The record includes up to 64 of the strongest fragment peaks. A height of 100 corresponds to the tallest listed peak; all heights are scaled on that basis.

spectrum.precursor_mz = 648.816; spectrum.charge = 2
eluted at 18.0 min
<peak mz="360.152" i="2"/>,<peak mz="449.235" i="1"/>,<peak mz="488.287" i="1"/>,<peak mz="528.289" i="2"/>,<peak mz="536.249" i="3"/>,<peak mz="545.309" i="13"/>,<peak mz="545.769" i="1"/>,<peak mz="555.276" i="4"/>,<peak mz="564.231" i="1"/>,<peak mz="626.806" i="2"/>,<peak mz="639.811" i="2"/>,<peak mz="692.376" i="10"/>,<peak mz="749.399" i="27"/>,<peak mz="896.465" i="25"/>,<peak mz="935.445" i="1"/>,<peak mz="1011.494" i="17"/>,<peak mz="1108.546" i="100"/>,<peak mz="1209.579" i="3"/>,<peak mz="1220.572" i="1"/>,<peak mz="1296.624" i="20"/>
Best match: STPDFGFGGQKR
Estimated confidence: secure
Other possibilities: none close
PTMs: none
Elemental formula: C57H85N17O18
Bond coverage: 8 of 11
Observed mass: 1295.617 Da
Order not shown by the fragments: G9-R12
Explained peaks:
y10: 1108.546
y7: 749.399
y8: 896.465
precursor: 1296.624
y9: 1011.494
y5: 545.309
y6: 692.376
y11: 1209.579
int PDF: 360.152
precursor-H2O++: 639.811
y5-NH3: 528.289
y4: 488.287
y10-H2O++: 545.769
int PDFGF: 564.231

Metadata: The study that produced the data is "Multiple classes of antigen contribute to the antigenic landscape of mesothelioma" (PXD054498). This sample is of Homo sapiens origin. Sample details: material: pleural effusion cells; clinical group: epithelioid malignant pleural mesothelioma; extract: HLA class I peptides (W6/32 immunoprecipitation). Digestion: none; peptides measured without protease treatment. Recorded on Bruker Daltonics timsTOF series.